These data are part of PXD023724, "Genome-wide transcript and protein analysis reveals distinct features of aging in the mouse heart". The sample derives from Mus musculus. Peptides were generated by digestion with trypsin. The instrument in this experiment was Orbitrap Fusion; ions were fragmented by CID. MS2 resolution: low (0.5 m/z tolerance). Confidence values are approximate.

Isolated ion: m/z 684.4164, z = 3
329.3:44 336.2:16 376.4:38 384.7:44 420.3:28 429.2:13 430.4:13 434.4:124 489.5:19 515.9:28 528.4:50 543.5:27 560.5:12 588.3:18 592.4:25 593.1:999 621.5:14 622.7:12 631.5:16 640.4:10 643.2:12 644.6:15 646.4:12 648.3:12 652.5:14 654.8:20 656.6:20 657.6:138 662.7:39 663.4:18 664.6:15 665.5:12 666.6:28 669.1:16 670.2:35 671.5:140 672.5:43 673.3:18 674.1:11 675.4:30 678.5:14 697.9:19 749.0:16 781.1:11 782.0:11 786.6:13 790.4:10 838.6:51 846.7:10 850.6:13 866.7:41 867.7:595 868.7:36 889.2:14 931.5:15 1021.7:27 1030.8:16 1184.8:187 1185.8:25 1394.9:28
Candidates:
  [TMT6plex]-SLLQPVPGPFEPAIK[TMT6plex] (0.99)
Formula: C92[13C]8H161N19[15N]2O24
Intensity explained: 75%
Cleavages seen: 5 of 14
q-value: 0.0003
Protein's organism: Mus musculus
Measured neutral mass: 2050.227 Da
Order not shown by the fragments: S1-Q4, P5-V6, P7-G8, P9-E11, P12-I14
Labelled peaks:
m/z 329.3: y4++
m/z 376.4: y1
m/z 434.4: b6++
m/z 515.9: y7++
m/z 593.1: y9++
m/z 657.6: y4
m/z 671.5: b4
m/z 672.5: b4 isotope
m/z 838.6: b14++
m/z 867.7: b6
m/z 868.7: b6 isotope
m/z 1021.7: b8
m/z 1184.8: y9
m/z 1185.8: y9 isotope
m/z 1394.9: b11